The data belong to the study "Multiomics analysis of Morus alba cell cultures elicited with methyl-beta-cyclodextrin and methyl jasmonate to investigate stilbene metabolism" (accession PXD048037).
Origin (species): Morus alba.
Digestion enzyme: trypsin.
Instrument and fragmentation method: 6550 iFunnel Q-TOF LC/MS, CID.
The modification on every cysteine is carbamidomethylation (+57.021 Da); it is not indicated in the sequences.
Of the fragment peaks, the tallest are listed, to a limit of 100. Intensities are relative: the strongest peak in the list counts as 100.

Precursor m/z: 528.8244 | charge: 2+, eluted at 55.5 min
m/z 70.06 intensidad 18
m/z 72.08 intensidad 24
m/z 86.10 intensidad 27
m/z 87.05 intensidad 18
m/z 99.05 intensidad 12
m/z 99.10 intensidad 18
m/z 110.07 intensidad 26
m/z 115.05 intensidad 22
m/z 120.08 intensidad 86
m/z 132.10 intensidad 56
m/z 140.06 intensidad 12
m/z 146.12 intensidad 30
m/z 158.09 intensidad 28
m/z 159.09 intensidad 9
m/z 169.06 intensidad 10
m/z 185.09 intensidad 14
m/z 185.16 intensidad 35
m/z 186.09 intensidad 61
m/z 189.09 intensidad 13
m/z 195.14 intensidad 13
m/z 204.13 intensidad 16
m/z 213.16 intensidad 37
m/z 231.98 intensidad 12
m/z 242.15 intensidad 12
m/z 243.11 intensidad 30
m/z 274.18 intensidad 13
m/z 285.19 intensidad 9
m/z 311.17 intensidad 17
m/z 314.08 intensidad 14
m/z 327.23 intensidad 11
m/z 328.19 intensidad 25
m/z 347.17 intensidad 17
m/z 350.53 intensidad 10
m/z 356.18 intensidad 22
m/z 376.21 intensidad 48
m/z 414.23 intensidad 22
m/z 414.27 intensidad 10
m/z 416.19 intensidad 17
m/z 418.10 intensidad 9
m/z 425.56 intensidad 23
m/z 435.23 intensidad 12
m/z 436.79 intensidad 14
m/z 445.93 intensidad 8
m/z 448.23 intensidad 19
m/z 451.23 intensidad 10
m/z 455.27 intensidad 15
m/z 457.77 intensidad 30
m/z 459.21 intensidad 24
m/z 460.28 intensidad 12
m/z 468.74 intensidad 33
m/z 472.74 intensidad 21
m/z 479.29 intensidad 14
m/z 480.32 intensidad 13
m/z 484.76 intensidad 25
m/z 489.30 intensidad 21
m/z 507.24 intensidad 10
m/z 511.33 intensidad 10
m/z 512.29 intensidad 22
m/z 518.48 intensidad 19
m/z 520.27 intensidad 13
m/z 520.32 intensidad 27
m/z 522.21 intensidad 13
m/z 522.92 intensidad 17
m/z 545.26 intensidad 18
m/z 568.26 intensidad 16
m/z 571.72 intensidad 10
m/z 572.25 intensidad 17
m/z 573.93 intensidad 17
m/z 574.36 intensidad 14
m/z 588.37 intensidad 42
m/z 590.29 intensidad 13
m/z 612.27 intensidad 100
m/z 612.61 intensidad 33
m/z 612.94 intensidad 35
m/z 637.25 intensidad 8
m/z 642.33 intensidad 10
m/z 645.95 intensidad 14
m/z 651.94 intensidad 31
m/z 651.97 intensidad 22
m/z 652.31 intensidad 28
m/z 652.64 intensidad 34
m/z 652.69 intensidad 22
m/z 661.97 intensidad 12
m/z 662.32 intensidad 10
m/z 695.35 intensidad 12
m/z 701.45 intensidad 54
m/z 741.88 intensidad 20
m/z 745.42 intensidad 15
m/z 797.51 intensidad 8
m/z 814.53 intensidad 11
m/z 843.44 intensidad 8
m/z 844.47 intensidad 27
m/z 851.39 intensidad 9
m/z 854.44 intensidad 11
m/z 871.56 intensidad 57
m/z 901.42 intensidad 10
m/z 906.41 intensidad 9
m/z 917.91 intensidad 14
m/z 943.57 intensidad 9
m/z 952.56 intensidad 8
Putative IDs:
1. NAGLLVLTAGK	very high
Mods: none
Theoretical neutral mass: 1055.6339 Da
Backbone bonds with an ion: 7 of 10
Protein match: acetylornithine transaminase (L484_016256, W9R2Z0)
Residues: 401-411
Order taken from the database: N1-A2, T8-A9, G10-K11
Ion assignments:
72.08 → Imm-V
86.10 → Imm-L/I
87.05 → a1
158.09 → a2
186.09 → b2
204.13 → y2
243.11 → b3
376.21 → y4
489.30 → y5
520.32 → precursor-NH3++
588.37 → y6
701.45 → y7
797.51 → y8-NH3
814.53 → y8
871.56 → y9